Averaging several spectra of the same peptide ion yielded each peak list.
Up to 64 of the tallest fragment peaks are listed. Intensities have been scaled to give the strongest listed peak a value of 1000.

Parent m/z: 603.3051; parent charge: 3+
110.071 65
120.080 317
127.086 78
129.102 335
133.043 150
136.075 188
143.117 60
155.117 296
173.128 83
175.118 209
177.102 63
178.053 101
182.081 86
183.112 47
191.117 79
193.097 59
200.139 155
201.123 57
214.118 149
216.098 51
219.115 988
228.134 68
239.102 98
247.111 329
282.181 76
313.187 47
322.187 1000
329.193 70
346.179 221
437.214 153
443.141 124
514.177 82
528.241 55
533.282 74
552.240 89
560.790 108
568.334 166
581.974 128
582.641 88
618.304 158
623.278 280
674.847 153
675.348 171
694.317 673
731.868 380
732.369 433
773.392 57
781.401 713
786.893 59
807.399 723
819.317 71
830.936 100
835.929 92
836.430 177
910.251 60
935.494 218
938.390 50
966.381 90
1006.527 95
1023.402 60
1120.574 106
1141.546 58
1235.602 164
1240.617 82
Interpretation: M[Oxidation]VVNIDNAKLAADDFR, near certain
Modifications: oxidation on M1 | Chemical formula: C77H126N22O26S | Theoretical neutral mass: 1806.8934 Da | Matched intensity: 63% | From protein: Keratin, type I cuticular Ha2 (KRT32, Q14532) | Organism: Homo sapiens
Marked peaks:
mz,ion
322.187,y2
807.399,y7
781.401,y14 2+
694.317,y6
732.369,y13 2+ M+1
731.868,y13 2+
247.111,b2
120.080,F immonium
623.278,y5
346.179,b3
935.494,y8
175.118,y1
675.348,y12 2+ M+1
1235.602,y11
618.304,y11 2+
200.139,AK internal
437.214,y3
674.847,y12 2+
214.118,VN internal
581.974,p-CH4SO 3+
560.790,y10 2+
1120.574,y10
830.936,y15 2+
1006.527,y9
552.240,y4
282.181,b3-CH4SO
228.134,NI internal
183.112,b2-CH4SO
313.187,VVN internal

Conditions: Species of origin: Homo sapiens. Peptides were fragmented with HCD.